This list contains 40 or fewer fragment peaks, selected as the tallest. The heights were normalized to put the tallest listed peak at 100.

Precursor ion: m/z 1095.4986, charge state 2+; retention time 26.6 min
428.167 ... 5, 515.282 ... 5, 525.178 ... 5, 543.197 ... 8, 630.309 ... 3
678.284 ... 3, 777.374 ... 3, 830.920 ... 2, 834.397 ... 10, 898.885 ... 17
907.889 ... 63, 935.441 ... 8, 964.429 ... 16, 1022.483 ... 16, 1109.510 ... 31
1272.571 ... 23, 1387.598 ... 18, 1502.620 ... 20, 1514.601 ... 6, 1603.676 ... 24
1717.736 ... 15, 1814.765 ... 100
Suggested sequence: YVLPNTDDYSSTGFDVDGPK
Posterior probability: 99%
Alternative assignments: none
Formula: C97H140N22O36
Order not fixed by the main ion series: Y1-V2, P4-N5, V16-K20
Fragment annotation: 1814.765 is y17; 907.889 is y17^2+; 1109.510 is y11; 1603.676 is y15; 1272.571 is y12; 1502.620 is y14; 1387.598 is y13; 898.885 is y17-H2O^2+; 1022.483 is y10; 964.429 is y18^2+; 834.397 is y8; 935.441 is y9; 515.282 is y5; 630.309 is y6; 777.374 is y7

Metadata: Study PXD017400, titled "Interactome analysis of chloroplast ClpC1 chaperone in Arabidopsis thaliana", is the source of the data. The sample analysed here came from Arabidopsis thaliana. Experimental condition: material: rosette leaf, StrepTactin affinity eluate. Digest: trypsin. Acquisition was done on Q Exactive.